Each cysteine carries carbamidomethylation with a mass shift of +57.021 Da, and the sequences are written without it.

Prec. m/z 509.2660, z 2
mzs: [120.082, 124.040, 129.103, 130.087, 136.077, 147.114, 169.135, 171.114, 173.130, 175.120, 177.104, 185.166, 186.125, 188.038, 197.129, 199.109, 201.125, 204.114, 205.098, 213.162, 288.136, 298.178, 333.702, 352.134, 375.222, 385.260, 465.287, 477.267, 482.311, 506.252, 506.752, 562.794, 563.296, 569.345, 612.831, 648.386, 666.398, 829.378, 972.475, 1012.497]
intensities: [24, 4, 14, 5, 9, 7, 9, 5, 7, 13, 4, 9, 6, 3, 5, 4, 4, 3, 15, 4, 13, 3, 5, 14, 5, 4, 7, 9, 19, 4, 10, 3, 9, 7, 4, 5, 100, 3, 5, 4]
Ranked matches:
1. FGM(ox)PSPPLR, 99%
Molecular formula: C46H72N12O12S | Bonds covered: 6 of 8 | Order not fixed by the main ion series: F1-G2, P7-L8
Interpreted peaks: immonium F = 120.082; y1+ = 175.120; a2+ = 177.104; b2+ = 205.098; b3-CH4SO+ = 288.136; y6++ = 333.702; b3+ = 352.134; y3+ = 385.260; y4-NH3+ = 465.287; prec-CH4SO++ = 477.267; y4+ = 482.311; y5+ = 569.345; y6-H2O+ = 648.386; y6+ = 666.398

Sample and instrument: The sample under study is from Arabidopsis thaliana. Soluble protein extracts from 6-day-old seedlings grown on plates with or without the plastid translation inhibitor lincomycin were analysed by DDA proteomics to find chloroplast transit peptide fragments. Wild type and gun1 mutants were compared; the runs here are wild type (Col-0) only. Experimental condition: strain: Col-0; genotype: wild type; material: seedlings (cotyledons); treatment: lincomycin; time: 6 days after sowing; extract: soluble protein fraction. Peptides were generated by digestion with trypsin. Recorded on Q Exactive.